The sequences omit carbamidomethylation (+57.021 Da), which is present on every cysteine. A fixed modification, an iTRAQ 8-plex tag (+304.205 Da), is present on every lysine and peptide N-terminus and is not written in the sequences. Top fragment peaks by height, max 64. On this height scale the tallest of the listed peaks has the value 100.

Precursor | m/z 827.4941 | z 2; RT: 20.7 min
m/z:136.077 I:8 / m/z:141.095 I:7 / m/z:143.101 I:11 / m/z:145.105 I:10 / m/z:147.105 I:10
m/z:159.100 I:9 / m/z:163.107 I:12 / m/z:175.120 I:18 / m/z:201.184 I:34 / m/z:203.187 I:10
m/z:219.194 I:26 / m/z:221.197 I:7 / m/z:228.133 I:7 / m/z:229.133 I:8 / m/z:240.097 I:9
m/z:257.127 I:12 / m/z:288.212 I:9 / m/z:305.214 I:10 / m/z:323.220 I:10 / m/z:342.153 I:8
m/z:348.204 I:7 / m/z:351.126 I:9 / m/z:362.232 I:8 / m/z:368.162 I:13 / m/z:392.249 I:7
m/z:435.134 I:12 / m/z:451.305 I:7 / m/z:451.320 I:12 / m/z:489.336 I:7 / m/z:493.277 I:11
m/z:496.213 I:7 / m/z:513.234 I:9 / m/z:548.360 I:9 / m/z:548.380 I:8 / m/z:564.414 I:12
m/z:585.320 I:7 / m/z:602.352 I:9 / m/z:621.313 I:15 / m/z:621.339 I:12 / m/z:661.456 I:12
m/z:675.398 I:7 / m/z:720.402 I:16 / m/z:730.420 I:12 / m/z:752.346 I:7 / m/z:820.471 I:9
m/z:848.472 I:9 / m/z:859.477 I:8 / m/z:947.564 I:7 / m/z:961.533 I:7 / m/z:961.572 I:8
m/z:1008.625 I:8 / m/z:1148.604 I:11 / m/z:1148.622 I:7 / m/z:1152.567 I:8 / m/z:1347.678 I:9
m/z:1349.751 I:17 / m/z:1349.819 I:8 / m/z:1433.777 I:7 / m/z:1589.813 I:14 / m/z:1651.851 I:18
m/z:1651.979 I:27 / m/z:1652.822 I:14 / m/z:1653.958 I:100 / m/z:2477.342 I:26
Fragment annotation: 451.320 [y1 +K] | 362.232 [b1 +G] | 493.277 [b2 +M] | 621.339 [b3 +Q] | 720.402 [b4 +V] | 848.472 [b5 +Q] | 961.533 [b6 +L] | 820.471 [a5] | 305.214 [tag ion]
Ranking:
1. GMQVQLELK (prob. 90%)
Molecular formula: C59[13C]14H128N18[15N]2O20S
Calculated monoisotopic mass: 1652.9745 Da
Bond coverage: 7 of 8
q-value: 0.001
Observed mass: 1652.974 Da
Residues the ladder does not order: E7-L8

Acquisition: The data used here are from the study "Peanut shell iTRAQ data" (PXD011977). The sample comes from Arachis hypogaea. Conditions of this sample: run type: fraction series; material: shell; extract: high-pH reversed-phase peptide fraction; itraq channels: mixed treatment conditions. Digestion: trypsin. Instrument: TripleTOF 5600.